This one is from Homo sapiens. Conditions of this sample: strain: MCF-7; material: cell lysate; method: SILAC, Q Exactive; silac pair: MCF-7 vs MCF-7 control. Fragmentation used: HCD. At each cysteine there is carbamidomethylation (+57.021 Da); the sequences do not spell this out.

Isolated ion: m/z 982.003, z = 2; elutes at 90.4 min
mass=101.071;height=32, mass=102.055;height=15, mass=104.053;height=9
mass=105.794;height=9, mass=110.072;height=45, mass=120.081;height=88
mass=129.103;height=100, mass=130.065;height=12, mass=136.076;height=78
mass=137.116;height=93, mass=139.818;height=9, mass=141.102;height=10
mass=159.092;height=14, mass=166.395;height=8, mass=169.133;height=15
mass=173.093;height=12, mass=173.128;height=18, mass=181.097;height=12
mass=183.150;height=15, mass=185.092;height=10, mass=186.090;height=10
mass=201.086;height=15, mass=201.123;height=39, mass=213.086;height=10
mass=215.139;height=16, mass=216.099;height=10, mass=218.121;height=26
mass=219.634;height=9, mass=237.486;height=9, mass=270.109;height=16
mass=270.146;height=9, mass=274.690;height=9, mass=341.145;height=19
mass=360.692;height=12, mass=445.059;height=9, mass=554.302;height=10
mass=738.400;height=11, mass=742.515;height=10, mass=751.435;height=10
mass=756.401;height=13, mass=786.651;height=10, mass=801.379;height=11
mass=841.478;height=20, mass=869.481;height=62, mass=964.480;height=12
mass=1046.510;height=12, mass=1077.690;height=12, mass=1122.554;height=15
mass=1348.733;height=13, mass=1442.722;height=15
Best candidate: [+43.0058]-LALNCPERPLFDYLAK - 60%
Observed mass: 1961.991 Da
Ions assigned: 102.055 [imm. E] | 120.081 [imm. F] | 129.103 [a1] | 136.076 [imm. Y] | 201.123 [y2-NH3] | 756.401 [y6] | 869.481 [y7] | 1348.733 [y11]